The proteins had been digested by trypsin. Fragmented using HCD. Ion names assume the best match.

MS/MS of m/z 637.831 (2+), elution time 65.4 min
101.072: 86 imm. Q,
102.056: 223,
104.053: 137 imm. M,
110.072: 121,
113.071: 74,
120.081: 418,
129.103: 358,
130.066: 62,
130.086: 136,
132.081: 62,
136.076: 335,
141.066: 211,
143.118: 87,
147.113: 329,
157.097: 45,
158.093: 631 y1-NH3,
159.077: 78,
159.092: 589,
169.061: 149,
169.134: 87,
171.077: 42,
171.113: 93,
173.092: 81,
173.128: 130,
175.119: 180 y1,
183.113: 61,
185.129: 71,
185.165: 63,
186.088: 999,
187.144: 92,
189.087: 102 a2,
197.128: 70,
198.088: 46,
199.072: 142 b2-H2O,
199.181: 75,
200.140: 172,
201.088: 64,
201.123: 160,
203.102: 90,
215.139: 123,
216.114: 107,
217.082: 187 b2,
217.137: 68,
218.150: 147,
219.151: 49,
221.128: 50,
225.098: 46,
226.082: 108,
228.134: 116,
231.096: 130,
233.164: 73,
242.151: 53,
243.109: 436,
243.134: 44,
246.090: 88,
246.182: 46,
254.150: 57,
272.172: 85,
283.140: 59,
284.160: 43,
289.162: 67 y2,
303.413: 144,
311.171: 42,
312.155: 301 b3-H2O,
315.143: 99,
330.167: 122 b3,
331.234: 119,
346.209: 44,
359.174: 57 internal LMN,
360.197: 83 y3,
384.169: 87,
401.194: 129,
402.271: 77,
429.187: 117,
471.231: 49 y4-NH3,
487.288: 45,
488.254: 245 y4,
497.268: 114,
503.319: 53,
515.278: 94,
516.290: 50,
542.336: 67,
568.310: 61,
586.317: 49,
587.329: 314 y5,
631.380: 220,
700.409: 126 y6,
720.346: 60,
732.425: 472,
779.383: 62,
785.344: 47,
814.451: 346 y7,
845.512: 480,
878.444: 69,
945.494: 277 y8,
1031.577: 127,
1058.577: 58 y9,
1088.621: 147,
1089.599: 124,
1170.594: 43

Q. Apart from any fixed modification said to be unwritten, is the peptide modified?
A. None.

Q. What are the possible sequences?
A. DTLMNLVQANR
Match probability: 99%

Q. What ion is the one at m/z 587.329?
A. m/z 587.329 = y5; the last 5 residues (VQANR), charge 1+.

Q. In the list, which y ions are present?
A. y1, y2, y3, y4, y5, y6, y7, y8 and y9.

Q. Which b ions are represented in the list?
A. b2 and b3.

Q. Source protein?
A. Annexin A10 (Anxa10, Q9QZ10, Mus musculus), residues 153 to 163.